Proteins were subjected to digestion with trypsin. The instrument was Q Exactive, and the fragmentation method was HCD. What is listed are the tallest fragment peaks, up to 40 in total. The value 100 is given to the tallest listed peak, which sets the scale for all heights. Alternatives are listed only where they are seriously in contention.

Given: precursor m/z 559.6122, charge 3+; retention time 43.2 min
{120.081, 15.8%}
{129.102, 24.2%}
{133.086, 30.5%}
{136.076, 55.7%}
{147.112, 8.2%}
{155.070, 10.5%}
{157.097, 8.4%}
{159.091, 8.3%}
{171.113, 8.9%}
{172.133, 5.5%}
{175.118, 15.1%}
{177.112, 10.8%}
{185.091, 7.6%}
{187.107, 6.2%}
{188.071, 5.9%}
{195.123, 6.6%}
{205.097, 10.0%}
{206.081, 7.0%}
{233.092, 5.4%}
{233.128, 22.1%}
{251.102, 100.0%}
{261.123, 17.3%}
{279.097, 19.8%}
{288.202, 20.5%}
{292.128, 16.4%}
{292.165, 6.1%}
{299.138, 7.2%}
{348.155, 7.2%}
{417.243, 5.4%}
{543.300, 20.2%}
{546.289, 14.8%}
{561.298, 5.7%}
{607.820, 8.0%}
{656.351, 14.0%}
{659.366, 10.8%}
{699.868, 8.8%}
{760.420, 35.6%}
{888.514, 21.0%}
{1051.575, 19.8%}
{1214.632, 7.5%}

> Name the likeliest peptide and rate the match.
DYSPYYKTIEELR 99%

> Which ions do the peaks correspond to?
175.118  y1 +R
288.202  y2 +L
417.243  y3 +E
546.289  y4 +E
659.366  y5 +I
760.420  y6 +T
888.514  y7 +K
1051.575  y8 +Y
1214.632  y9 +Y
607.820  y9(2+)
656.351  y10(2+) +P
699.868  y11(2+) +S
279.097  b2 +DY
251.102  a2
157.097  SP-28 internal
185.091  SP internal
233.128  PY-28 internal
261.123  PY internal
292.165  YK internal
348.155  YSP internal
136.076  Y immonium

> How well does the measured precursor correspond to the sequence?
With a calculated m/z of 559.6104, the error comes to +3.2 ppm.